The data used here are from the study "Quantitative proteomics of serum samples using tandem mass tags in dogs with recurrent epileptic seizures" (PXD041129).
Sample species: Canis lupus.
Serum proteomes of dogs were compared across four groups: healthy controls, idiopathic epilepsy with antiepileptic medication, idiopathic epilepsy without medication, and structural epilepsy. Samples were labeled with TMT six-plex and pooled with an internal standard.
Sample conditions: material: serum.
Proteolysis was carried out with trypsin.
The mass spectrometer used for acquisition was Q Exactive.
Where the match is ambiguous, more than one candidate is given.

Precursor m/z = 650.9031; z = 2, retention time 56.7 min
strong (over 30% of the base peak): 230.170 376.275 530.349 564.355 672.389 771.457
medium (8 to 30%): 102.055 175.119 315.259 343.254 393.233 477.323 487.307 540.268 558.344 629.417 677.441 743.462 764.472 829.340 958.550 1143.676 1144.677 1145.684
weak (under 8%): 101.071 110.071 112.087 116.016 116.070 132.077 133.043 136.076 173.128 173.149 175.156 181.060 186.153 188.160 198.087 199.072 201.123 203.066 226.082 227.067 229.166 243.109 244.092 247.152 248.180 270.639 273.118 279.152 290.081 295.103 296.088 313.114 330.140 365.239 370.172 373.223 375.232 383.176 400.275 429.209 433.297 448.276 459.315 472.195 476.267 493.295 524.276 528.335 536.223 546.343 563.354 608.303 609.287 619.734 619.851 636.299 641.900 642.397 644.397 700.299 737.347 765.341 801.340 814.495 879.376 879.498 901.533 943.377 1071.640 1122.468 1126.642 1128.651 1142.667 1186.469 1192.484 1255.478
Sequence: [TMT6plex]-IGSANVPGK[TMT6plex] (99%)
Modifications: a TMT 6/10/11-plex tag on the N-terminus and a TMT 6/10/11-plex tag on K9
Calculated mass: 1299.7916 Da
Error: +0.0 ppm
Intensity explained: 50%
Backbone bonds with an ion: 8 of 8
Precursor neutral mass: 1299.792 Da
Termini: one end was not made by the enzyme
Order taken from the database: none
Explained peaks: intact tag 230.170, internal SAN 273.118, a1 315.259, internal GSAN 330.140, b1 343.254, y1 376.275, b2 400.275, y2 433.297, a3 459.315, b3 487.307, y3 530.349, b4 558.344, y4 629.417, parent-H2O++ 641.900, a5 644.397, b5 672.389, y5 743.462, b6 771.457, y6 814.495, y7 901.533, y8 958.550